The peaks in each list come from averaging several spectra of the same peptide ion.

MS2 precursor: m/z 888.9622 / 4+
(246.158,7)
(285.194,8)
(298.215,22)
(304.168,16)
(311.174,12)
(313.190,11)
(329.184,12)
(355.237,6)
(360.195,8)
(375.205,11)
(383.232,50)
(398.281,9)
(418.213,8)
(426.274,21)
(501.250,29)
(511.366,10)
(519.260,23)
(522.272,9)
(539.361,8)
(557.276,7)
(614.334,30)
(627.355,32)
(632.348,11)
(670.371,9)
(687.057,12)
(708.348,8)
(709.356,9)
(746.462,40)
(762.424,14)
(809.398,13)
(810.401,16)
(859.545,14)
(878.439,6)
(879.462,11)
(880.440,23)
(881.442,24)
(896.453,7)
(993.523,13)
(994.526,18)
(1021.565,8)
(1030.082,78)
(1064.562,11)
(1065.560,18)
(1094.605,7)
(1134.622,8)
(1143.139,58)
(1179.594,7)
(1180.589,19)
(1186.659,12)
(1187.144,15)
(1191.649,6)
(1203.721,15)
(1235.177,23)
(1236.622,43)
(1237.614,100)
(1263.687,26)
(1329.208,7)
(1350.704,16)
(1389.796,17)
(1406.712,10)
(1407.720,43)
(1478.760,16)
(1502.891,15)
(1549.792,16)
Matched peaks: 746.462 is y6, 859.545 is y7, 1203.721 is y10, 1389.796 is y11, 1502.891 is y12, 1030.082 is y17++, 687.057 is y17+++, 1094.605 is y18++, 1143.139 is y19++, 762.424 is y19+++, 1186.659 is y20++, 1235.177 is y21++, 1263.687 is y22++, 1329.208 is y23++, 304.168 is b2, 418.213 is b3, 519.260 is b4, 632.348 is b5, 896.453 is b7, 1021.565 is y17-NH3++, 1134.622 is y19-NH3++, 501.250 is b4-H2O, 614.334 is b5-H2O, 878.439 is b7-H2O, 311.174 is internal LNT-H2O, 329.184 is internal LNT, 375.205 is internal LNF, 557.276 is internal PNMTI, 670.371 is internal PNMTIL, 1187.144 is y20++ isotope
Possible sequences: {"(+43.01)-FLNTLYTMGPSPEPNMTILWSEKLPLNFKK": 0.99}
Bond coverage: 16 of 29

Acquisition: Material from Escherichia coli was analysed. Fragmentation = HCD.